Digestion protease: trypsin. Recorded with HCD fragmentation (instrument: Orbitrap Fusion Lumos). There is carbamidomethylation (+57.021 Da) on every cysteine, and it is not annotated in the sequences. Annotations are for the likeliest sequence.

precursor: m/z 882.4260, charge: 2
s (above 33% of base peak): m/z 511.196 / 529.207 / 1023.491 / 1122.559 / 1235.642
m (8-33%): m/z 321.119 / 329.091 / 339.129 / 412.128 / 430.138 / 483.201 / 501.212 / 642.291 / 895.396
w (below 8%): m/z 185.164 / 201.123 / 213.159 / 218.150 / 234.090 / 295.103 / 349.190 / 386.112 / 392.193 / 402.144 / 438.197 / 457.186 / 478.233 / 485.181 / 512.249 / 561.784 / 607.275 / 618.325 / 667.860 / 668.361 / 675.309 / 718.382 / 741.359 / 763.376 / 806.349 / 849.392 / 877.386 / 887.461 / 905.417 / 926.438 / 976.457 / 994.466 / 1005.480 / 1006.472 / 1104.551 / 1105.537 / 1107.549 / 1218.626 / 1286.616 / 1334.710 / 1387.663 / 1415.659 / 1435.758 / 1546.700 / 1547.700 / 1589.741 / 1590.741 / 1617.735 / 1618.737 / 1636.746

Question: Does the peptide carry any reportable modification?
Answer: Yes: cyclisation to pyroglutamate on the N-terminus.

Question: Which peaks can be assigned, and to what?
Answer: 218.150 y2 | 349.190 y3 | 478.233 y4 | 607.275 y5 | 763.376 y6 | 926.438 y7 | 1023.491 y8 | 512.249 y8^2 | 1122.559 y9 | 561.784 y9^2 | 1235.642 y10 | 618.325 y10^2 | 1334.710 y11 | 667.860 y11^2 | 1435.758 y12 | 718.382 y12^2 | 329.091 b3 | 430.138 b4 | 529.207 b5 | 642.291 b6 | 741.359 b7 | 1286.616 b11 | 1415.659 b12 | 1546.700 b13 | 1617.735 b14 | 201.123 y2-NH3 | 1005.480 y8-H2O | 1006.472 y8-NH3 | 1104.551 y9-H2O | 1105.537 y9-NH3 | 1218.626 y10-NH3 | 412.128 b4-H2O | 511.196 b5-H2O | 402.144 a4 | 501.212 a5 | 1387.663 a12 | 1589.741 a14 | 185.164 int(VI-CO) | 213.159 int(VI) | 675.309 int(PYREE) | 806.349 int(PYREEM) | 668.361 y11^2+i | 1547.700 b13+i | 1590.741 a14+i | 1618.737 b14+i

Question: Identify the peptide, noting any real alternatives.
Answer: [-17.0265]-QGCTVIVPYREEMAK (0.99)

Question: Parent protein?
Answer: NADH dehydrogenase (Ubiquinone)-like protein (CTHT_0048740, G0SB35, Chaetomium thermophilum), residues 73 to 87.